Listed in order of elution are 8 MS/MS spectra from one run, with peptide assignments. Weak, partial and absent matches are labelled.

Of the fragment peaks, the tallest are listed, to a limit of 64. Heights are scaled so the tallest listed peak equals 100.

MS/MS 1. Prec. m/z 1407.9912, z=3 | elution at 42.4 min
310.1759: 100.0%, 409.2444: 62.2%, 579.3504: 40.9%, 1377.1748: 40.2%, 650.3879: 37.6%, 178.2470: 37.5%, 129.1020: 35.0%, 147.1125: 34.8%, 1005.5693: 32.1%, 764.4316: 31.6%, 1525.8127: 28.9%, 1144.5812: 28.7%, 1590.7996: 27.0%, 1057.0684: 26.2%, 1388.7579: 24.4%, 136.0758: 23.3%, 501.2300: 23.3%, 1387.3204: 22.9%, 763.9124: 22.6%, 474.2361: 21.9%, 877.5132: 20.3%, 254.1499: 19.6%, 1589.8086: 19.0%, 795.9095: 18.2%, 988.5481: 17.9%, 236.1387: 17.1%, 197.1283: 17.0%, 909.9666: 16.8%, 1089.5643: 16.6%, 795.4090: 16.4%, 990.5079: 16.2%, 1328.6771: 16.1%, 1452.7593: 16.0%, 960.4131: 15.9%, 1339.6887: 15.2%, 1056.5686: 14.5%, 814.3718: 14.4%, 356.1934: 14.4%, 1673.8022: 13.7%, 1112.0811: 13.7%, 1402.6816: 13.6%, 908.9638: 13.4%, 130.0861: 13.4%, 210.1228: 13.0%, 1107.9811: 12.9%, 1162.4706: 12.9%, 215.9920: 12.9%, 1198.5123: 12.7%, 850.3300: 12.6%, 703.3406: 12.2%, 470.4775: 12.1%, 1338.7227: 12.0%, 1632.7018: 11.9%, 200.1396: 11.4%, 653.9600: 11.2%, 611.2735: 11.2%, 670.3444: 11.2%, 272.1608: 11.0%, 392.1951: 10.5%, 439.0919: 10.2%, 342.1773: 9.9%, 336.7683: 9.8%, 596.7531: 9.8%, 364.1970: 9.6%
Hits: {"TK(ac)NDGAGQYGYNAYSNGDQPVYNIHNSM(ox)VQLNAGIVYK": 0.25, "(ac)-TKNDGAGQYGYNAYSNGDQPVYNIHNSM(ox)VQLNAGIVYK": 0.15}
These differ only in where the modification sits.
Precursor neutral mass: 4220.952 Da
Labelled peaks for the first candidate:
129.10 → y1-H2O+
130.09 → y1-NH3+
136.08 → immonium Y
147.11 → y1+
197.13 → int PV
254.15 → b2-H2O+
272.16 → b2+
310.18 → y2+
356.19 → int QLN
409.24 → y3+
474.24 → int PVYN
501.23 → b4+
579.35 → y5+
611.27 → b6-H2O+
650.39 → y6+
764.43 → y7+
795.41 → y14++
795.91 → y14++ iso1
814.37 → b8+
877.51 → y8+
908.96 → y16++
960.41 → b9-NH3+
988.55 → y9-NH3+
990.51 → y17++
1005.57 → y9+
1338.72 → y12+
1388.76 → y13-CH4SO+
1452.76 → y13+
1525.81 → y14-CH4SO+
1589.81 → y14+
1590.80 → y14+ iso1
1632.70 → b15+

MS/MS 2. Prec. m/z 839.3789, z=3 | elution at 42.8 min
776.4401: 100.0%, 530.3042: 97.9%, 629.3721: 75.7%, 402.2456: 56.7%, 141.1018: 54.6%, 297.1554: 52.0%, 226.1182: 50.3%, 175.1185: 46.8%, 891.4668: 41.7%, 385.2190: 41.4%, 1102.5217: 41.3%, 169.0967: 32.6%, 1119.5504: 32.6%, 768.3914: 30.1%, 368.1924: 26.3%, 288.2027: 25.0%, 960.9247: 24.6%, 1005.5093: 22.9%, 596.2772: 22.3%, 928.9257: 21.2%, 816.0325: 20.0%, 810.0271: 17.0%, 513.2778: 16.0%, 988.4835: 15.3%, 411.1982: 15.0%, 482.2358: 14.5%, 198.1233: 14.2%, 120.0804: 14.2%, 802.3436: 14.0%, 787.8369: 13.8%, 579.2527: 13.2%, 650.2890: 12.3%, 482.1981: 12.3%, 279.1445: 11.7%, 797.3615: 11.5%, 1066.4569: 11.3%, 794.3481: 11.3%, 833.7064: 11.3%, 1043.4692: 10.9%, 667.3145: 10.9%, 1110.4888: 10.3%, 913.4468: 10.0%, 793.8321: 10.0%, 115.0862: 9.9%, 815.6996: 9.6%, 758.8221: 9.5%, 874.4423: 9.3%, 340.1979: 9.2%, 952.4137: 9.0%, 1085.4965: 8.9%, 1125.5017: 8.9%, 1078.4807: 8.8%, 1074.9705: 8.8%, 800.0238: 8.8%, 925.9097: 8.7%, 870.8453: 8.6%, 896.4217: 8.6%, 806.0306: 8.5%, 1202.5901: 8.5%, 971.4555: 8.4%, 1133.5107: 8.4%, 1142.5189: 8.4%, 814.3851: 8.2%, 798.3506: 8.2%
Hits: {"APQANNAFVSPEM(ox)NNDFVQNLR + an aluminium ion in place of three protons (+23.958 Da) (site open)": 0.85, "APQANNAFVSP(ox)EMNNDFVQNLR plus an aluminium ion in place of three protons (+23.958 Da), site not determined": 0.05}
These differ only in where the modification sits.
Precursor neutral mass: 2515.115 Da
Labelled peaks for the first candidate:
120.08 → immonium F
141.10 → a2+
169.10 → b2+
175.12 → y1+
198.12 → int PQ-CO
226.12 → int PQ
279.14 → b3-H2O+
288.20 → y2+
297.16 → b3+
340.20 → a4+
368.19 → b4+
385.22 → y3-NH3+
402.25 → y3+
411.20 → int PQAN
482.24 → b5+
513.28 → y4-NH3+
530.30 → y4+
579.25 → b6-NH3+
596.28 → b6+
629.37 → y5+
650.29 → b7-NH3+
667.31 → b7+
758.82 → y12++
776.44 → y6+
793.83 → y13-NH3++
797.36 → b8-NH3+
802.34 → y13++
814.39 → b8+
815.70 → y21+++
816.03 → y21+++ iso1
833.71 → precursor-NH3+++
874.44 → y7-NH3+
891.47 → y7+
896.42 → b9-NH3+
913.45 → b9+
928.93 → y16-CH4SO++
952.41 → y16-NH3++
960.92 → y16++
988.48 → y8-NH3+
1005.51 → y8+
1066.46 → y18-NH3++
1074.97 → y18++
1102.52 → y9-NH3+
1110.49 → y19++
1119.55 → y9+
1202.59 → y10-CH4SO+

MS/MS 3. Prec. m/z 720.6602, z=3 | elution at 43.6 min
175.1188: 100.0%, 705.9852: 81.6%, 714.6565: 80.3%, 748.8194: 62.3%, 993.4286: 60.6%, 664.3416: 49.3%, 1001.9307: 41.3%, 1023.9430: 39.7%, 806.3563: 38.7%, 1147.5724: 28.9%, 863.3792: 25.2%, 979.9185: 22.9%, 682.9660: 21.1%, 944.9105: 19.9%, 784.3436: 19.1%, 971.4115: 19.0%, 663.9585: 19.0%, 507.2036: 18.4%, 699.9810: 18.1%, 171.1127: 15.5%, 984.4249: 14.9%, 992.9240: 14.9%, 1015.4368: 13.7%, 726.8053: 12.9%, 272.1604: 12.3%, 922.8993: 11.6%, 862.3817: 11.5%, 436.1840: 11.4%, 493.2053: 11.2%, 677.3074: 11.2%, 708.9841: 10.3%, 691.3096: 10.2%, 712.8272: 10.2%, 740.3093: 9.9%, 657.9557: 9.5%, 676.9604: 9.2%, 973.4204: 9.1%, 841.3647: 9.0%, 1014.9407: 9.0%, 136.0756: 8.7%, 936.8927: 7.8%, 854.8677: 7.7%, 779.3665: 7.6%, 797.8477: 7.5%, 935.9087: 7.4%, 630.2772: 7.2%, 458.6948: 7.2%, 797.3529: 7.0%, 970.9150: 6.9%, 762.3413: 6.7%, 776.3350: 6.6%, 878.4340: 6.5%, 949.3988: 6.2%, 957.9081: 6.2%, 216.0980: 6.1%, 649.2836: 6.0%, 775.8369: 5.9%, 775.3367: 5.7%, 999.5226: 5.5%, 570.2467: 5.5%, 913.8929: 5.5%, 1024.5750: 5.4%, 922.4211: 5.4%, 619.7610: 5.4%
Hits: no peptide assigned
Precursor neutral mass: 2158.959 Da

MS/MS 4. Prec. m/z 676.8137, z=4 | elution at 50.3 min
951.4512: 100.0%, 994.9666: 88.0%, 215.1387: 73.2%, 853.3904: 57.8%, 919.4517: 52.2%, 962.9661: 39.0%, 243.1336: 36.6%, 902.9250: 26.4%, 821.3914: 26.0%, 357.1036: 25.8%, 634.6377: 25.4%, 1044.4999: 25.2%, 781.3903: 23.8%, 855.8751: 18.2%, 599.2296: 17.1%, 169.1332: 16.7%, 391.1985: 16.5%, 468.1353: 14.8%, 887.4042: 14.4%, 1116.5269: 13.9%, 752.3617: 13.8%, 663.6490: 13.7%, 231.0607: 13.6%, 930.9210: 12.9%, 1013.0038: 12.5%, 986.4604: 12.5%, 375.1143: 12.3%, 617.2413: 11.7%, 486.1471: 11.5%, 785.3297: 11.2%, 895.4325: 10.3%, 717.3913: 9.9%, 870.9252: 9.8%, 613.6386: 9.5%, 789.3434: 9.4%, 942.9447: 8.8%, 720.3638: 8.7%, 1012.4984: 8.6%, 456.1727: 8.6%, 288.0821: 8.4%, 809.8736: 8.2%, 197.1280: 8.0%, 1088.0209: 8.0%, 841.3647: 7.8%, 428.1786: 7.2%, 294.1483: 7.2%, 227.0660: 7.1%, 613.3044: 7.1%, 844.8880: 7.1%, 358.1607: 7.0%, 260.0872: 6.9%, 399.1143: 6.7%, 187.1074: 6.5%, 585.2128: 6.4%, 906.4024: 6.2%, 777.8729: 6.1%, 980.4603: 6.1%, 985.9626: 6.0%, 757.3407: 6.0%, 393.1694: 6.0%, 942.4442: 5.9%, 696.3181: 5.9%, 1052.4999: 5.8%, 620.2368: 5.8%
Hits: {"IEDDGSVSPVSDISTLGVNPNYLM(ox)K + a calcium ion in place of two protons (+37.947 Da) (site open)": 0.90}
Precursor neutral mass: 2703.226 Da
Labelled peaks:
169.13 → int PV-CO
187.11 → int SV
197.13 → int PV
215.14 → a2+
231.06 → int DD
243.13 → b2+
260.09 → int DGS
288.08 → int DDG
294.15 → y2+
358.16 → b3+
375.11 → int DDGS
391.20 → y6++
599.23 → b6-H2O+
617.24 → b6+
717.39 → y6-CH4SO+
777.87 → y14-CH4SO++
781.39 → y6+
785.33 → b8-H2O+
809.87 → y14++
821.39 → y15-CH4SO++
853.39 → y15++
870.93 → y16-CH4SO++
895.43 → y7+
902.93 → y16++
919.45 → y17-CH4SO++
942.44 → y17-H2O++
942.94 → y17-NH3++
951.45 → y17++
962.97 → y18-CH4SO++
985.96 → y18-H2O++
986.46 → y18-NH3++
994.97 → y18++
1012.50 → y19-CH4SO++
1013.00 → y19-CH4SO++ iso1
1044.50 → y19++
1088.02 → y20++
1116.53 → y21++

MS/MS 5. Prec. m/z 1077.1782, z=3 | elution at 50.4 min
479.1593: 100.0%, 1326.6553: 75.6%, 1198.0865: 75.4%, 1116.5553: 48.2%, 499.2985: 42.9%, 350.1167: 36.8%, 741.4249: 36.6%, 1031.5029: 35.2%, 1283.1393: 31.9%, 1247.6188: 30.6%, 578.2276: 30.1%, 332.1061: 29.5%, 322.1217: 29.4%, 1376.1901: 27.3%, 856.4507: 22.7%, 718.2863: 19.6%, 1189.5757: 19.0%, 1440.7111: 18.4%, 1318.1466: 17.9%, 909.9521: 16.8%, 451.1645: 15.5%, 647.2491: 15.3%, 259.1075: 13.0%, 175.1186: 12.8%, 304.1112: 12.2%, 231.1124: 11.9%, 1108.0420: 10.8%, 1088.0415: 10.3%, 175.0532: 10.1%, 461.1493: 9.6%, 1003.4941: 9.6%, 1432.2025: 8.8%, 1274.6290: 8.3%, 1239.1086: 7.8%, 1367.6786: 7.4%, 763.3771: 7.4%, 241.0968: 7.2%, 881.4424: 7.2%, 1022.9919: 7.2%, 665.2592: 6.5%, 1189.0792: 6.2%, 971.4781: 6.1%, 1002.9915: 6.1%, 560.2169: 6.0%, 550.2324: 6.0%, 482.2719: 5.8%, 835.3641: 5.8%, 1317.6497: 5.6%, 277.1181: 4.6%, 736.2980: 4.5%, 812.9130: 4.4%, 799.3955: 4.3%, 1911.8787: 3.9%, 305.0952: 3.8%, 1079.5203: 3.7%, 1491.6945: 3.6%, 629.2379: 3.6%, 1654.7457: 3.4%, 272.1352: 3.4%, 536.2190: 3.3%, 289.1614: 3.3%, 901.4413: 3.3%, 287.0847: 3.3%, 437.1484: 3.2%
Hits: {"(ac)-C(cam)FEVSAVYGLGWGHVFNHRDDLEPINR": 0.90}
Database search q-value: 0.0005; Precursor neutral mass: 3228.513 Da
Labelled peaks:
175.05 → a1+
175.12 → y1+
259.11 → int FE-H2O
272.14 → y2-NH3+
277.12 → int FE
289.16 → y2+
322.12 → a2+
332.11 → b2-H2O+
350.12 → b2+
451.16 → a3+
461.15 → b3-H2O+
479.16 → b3+
482.27 → y4-NH3+
499.30 → y4+
550.23 → a4+
560.22 → b4-H2O+
578.23 → b4+
647.25 → b5-H2O+
665.26 → b5+
718.29 → b6-H2O+
736.30 → b6+
741.42 → y6+
763.38 → y12++
812.91 → y13++
835.36 → b7+
856.45 → y7+
881.44 → y14++
901.44 → y15-NH3++
909.95 → y15++
971.48 → y8+
1002.99 → y16++
1003.49 → y16++ iso1
1022.99 → y17-NH3++
1031.50 → y17++
1088.04 → y18++
1108.04 → y19-NH3++
1116.56 → y19++
1189.08 → y20-H2O++
1189.58 → y20-NH3++
1198.09 → y20++
1239.11 → y21-NH3++
1247.62 → y21++
1274.63 → y22-NH3++
1283.14 → y22++
1317.65 → y23-H2O++
1318.15 → y23-NH3++
1326.66 → y23++
1367.68 → y24-NH3++
1376.19 → y24++
1432.20 → y25-NH3++
1440.71 → y25++

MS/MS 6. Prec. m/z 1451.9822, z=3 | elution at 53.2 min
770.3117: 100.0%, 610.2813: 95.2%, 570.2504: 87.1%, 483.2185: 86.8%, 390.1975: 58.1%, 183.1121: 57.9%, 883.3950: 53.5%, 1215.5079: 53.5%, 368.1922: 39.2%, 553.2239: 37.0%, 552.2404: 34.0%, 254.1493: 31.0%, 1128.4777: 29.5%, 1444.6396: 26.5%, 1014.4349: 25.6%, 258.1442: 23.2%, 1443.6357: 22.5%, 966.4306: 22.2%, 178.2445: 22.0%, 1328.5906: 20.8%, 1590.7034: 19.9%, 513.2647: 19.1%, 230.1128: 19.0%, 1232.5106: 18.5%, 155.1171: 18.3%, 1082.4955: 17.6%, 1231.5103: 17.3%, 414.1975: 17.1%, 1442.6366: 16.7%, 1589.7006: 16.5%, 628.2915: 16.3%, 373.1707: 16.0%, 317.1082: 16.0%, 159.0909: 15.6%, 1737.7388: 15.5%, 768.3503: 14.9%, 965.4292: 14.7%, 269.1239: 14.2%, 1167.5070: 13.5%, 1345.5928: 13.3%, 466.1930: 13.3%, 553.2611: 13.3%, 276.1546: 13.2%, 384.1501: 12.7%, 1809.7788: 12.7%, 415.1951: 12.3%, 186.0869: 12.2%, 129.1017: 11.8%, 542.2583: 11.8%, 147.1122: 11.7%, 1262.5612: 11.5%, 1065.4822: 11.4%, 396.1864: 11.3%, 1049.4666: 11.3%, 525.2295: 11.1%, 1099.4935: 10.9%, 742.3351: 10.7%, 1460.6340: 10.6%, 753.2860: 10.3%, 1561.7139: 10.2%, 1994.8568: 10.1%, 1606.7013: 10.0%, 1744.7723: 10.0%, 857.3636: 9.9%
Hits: not identified
Precursor neutral mass: 4352.925 Da

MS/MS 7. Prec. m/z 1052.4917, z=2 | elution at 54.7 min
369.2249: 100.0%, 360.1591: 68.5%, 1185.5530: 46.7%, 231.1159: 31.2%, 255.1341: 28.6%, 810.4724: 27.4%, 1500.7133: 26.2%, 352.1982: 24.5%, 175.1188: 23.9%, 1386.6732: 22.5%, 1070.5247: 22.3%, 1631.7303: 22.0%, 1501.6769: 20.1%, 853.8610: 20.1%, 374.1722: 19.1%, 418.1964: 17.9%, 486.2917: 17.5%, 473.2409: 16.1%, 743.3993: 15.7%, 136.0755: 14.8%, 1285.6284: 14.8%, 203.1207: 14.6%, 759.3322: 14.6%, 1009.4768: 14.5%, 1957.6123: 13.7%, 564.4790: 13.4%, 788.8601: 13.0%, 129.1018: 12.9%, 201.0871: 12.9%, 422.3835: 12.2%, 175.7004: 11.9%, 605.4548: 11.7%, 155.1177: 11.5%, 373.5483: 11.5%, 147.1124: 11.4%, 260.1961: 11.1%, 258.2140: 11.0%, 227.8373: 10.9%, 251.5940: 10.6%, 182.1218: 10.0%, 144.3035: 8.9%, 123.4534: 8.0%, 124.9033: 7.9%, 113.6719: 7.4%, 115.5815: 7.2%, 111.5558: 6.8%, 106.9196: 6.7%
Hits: {"VMELMDTVDEW(ox)IQEPPR": 0.70}
Precursor neutral mass: 2102.969 Da
Labelled peaks:
175.12 → y1+
203.12 → a2+
231.12 → b2+
352.20 → y3-NH3+
360.16 → b3+
369.22 → y3+
374.17 → int MEL
473.24 → b4+
1070.52 → y8+
1185.55 → y9+
1631.73 → y13+

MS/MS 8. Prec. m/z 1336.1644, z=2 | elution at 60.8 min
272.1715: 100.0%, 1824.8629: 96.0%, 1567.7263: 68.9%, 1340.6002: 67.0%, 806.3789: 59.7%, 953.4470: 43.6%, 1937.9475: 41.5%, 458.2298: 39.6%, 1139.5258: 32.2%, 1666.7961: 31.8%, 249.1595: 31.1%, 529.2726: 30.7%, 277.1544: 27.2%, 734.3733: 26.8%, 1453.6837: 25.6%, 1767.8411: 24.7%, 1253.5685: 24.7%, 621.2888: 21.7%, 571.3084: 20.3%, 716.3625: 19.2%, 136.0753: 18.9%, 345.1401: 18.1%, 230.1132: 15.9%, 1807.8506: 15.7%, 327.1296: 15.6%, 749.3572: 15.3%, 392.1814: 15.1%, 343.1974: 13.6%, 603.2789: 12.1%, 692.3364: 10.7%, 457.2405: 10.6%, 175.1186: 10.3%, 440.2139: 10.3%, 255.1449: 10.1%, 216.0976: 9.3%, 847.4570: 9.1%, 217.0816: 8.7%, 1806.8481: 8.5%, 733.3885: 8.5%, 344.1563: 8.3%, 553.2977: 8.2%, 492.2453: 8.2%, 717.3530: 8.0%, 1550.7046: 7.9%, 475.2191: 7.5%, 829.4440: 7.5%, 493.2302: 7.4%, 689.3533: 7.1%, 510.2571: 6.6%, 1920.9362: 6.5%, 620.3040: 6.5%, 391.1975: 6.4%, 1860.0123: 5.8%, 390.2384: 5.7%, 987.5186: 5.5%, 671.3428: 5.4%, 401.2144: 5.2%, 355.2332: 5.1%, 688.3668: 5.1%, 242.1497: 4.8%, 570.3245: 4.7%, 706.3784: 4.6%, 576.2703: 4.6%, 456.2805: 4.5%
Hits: {"YIN(deam)TQLLGTVNLSNWFGGYAGEPR": 0.90, "YINTQ(deam)LLGTVNLSNWFGGYAGEPR": 0.05}
These differ only in where the modification sits.
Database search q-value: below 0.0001; Precursor neutral mass: 2670.314 Da
Labelled peaks for the first candidate:
136.08 → immonium Y
175.12 → y1+
217.08 → int N(deam)T
230.11 → int TQ
242.15 → int QL
249.16 → a2+
255.14 → y2-NH3+
272.17 → y2+
277.15 → b2+
327.13 → int N(deam)TQ-H2O
343.20 → int TQL
345.14 → int N(deam)TQ
355.23 → int QLL
392.18 → b3+
401.21 → y3+
456.28 → int TQLL
475.22 → b4-H2O+
493.23 → b4+
529.27 → y5+
603.28 → b5-H2O+
621.29 → b5+
692.34 → y6+
706.38 → a6+
716.36 → b6-H2O+
734.37 → b6+
749.36 → y7+
806.38 → y8+
829.44 → b7-H2O+
847.46 → b7+
953.45 → y9+
987.52 → b9-H2O+
1139.53 → y10+
1253.57 → y11+
1340.60 → y12+
1453.68 → y13+
1550.70 → y14-NH3+
1567.73 → y14+
1666.80 → y15+
1767.84 → y16+
1806.85 → y17-H2O+
1807.85 → y17-NH3+
1824.86 → y17+
1920.94 → y18-NH3+
1937.95 → y18+

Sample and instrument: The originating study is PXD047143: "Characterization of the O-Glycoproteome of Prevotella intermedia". The material is from Prevotella intermedia ATCC 25611 = DSM 20706. Experimental condition: strain: ATCC 25611. Digestion was done with trypsin. Instrument of acquisition: Orbitrap Fusion Lumos.